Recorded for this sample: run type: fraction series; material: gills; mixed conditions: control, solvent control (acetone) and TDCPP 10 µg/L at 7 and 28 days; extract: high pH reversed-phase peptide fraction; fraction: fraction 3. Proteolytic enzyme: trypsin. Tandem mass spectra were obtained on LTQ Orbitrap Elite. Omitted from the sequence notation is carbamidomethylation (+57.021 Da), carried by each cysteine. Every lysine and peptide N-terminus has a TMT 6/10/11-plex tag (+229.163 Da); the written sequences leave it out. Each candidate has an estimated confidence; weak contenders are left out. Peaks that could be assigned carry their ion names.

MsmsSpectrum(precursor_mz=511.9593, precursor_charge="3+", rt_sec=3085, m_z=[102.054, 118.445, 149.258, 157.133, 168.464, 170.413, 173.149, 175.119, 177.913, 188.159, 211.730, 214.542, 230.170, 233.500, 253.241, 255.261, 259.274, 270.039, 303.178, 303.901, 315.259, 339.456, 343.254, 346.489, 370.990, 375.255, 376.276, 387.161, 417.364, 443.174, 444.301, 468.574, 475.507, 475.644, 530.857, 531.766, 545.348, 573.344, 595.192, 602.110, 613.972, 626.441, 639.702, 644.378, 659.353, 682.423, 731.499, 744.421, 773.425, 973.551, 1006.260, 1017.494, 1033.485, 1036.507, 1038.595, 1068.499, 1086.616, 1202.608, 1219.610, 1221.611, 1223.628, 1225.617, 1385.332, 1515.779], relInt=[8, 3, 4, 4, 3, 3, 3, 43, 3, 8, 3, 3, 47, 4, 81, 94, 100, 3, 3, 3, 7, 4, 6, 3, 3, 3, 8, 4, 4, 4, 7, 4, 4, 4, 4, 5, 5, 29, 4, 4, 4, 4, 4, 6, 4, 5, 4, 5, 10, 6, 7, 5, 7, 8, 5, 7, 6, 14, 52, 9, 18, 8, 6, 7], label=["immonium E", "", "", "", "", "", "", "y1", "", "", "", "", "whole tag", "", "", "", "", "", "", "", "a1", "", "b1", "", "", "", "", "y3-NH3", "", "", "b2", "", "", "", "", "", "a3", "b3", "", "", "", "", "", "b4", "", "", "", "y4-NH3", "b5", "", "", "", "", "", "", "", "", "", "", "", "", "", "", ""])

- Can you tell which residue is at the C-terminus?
  R (arginine).

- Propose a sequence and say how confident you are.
  - LTEAEKNDR	secure, 98%

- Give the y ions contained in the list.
  y1.

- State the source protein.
  Radixin (MGAL_10B004859, A0A8B6D723), residues 550 to 558; number of other genes with the same peptide: 2.

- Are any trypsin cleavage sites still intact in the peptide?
  1, on the C-terminal side of K6.

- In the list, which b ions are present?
  b1, b2, b3, b4 and b5.